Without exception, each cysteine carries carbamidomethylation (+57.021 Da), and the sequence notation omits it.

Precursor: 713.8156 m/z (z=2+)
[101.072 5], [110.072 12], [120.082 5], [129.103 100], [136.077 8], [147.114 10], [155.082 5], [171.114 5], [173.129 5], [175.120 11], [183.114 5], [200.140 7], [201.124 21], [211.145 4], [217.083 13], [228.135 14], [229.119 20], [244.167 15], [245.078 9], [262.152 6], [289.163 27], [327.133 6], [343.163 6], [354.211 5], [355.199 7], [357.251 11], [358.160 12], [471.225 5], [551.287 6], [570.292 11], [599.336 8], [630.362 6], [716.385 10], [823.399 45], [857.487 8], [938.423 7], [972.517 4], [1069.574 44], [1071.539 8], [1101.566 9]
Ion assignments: {"immonium F": 120.082, "y1+": 175.120, "a2+": 201.124, "b2+": 229.119, "y2+": 262.152, "b3+": 358.160, "y7+": 823.399, "y8+": 938.423}
Putative IDs: {"IDEMDPSTFESR": "very strong"}
PTMs: none; Precursor mass error: +5.9 ppm; Intensity explained: 24%; Bond coverage: 6 of 11; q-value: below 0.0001; Measured neutral mass: 1425.617 Da; Order taken from the database: I1-D2, P6-E10
Apparently also in the isolation window: DIKPDNILIDNR (2+, m/z 713.39): y2+ 289.163, y5+ 630.362, y7+ 857.487, y8+ 972.517, y9+ 1069.574

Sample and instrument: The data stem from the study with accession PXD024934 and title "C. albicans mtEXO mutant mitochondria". The sample is from Candida albicans. Sample conditions: material: isolated mitochondria; extract: FASP trypsin digest. Digest: trypsin. Precursors were fragmented using HCD; instrument: LTQ Orbitrap Elite.